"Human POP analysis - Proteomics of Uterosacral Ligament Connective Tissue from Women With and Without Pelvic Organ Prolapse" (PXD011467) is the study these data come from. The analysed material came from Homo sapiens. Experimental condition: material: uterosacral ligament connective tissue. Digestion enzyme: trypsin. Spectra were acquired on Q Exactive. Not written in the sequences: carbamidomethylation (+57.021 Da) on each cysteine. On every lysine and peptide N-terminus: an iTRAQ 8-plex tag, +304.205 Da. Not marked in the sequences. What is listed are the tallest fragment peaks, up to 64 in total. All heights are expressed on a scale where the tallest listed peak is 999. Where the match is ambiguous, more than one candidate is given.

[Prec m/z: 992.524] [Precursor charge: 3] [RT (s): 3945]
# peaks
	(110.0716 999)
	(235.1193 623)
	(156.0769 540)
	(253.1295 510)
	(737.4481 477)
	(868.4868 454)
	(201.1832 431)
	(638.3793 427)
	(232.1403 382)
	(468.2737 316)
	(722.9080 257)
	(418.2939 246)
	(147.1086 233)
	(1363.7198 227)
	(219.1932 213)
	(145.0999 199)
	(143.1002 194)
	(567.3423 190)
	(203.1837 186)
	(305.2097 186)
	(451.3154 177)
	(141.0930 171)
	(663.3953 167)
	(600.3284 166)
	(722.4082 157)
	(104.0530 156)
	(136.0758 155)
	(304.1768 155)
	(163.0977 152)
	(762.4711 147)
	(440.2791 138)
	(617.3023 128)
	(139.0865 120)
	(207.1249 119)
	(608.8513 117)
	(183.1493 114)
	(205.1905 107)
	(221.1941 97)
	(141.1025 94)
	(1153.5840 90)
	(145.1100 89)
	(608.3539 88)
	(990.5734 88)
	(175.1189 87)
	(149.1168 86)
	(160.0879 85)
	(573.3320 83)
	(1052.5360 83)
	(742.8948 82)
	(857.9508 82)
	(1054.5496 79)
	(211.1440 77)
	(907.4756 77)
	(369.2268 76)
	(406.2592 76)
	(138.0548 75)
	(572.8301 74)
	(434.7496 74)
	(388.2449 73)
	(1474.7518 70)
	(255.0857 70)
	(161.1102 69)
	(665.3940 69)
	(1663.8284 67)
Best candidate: YVAVMPPHIGDQPLTGAYTVTLDGR
Match confidence: high
PTMs: only the fixed ones; Chemical formula: C127[13C]7H211N34[15N]O39S; Theoretical neutral mass: 2974.5529 Da; Share of listed intensity explained: 42%; Cleavages seen: 13 of 24; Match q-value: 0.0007; Protein's organism: Homo sapiens; Residues the ladder does not order: P6-H8, G10-D11, P13-L14, G16-D23
Peak labels:
- 110.0716: H immonium
- 737.4481: b4
- 868.4868: b5
- 638.3793: b3
- 232.1403: y2
- 468.2737: b1
- 1363.7198: y13
- 567.3423: b2
- 305.2097: intact tag
- 600.3284: b8 2+
- 104.0530: M immonium
- 136.0758: Y immonium
- 440.2791: a1
- 617.3023: int(PPHIGD)
- 1153.5840: y11
- 175.1189: y1
- 1052.5360: y10
- 742.8948: b11 2+
- 1054.5496: y20 2+
- 1474.7518: y14-NH3
- 1663.8284: y16